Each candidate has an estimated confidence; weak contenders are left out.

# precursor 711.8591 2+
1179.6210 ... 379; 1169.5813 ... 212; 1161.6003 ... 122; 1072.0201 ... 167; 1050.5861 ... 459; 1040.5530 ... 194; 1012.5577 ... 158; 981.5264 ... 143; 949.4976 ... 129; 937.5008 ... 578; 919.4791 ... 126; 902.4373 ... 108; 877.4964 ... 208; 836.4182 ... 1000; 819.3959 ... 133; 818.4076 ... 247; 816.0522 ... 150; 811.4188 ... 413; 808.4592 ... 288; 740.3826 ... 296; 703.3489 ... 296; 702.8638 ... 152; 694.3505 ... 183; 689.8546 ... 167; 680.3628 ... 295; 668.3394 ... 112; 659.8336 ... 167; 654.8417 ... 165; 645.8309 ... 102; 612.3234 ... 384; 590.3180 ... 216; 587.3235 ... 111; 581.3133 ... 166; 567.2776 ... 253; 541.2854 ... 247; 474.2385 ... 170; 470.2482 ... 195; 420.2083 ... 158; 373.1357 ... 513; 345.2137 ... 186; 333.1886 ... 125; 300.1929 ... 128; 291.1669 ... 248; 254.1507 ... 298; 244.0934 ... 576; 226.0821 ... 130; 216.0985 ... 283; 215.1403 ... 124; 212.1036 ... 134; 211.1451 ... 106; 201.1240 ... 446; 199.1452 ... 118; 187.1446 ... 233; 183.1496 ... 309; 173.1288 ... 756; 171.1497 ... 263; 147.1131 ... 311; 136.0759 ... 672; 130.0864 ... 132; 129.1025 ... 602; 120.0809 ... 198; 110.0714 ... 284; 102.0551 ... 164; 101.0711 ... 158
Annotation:
147.1131	y1 +K
291.1669	y3 +GS
420.2083	y4 +E
567.2776	y5 +F
680.3628	y6 +L
808.4592	y7 +K
937.5008	y8 +E
1050.5861	y9 +I
1179.6210	y10 +E
590.3180	y10++
654.8417	y11++ +E
244.0934	b2 +NE
373.1357	b3 +E
129.1025	y1-H2O
130.0864	y1-NH3
581.3133	y10-H2O++
645.8309	y11-H2O++
226.0821	b2-H2O
216.0985	a2
703.3489	precursor-NH3++
102.0551	immonium E
120.0809	immonium F
Matches: {"NEEIEKLFEGSK": "99%"}
PTMs: none; Mass error: -0.1 ppm; Explained intensity: 39%; Bonds covered: 10 of 11; From protein: Archaeal Rqc2 homolog aRqcH (rqcH, Q6LYG3); Residues: 225-236; Organism: Methanococcus maripaludis

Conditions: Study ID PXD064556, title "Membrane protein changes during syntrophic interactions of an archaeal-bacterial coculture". The study covers Nitratidesulfovibrio vulgaris str. Hildenborough and Methanococcus maripaludis S2. Sample conditions: treatment: monoculture; material: whole cells; medium: CCMA medium, anaerobic, 37 °C; time: stationary phase. Enzyme used for proteolysis: trypsin. Run on Orbitrap Exploris 480, fragmented with HCD.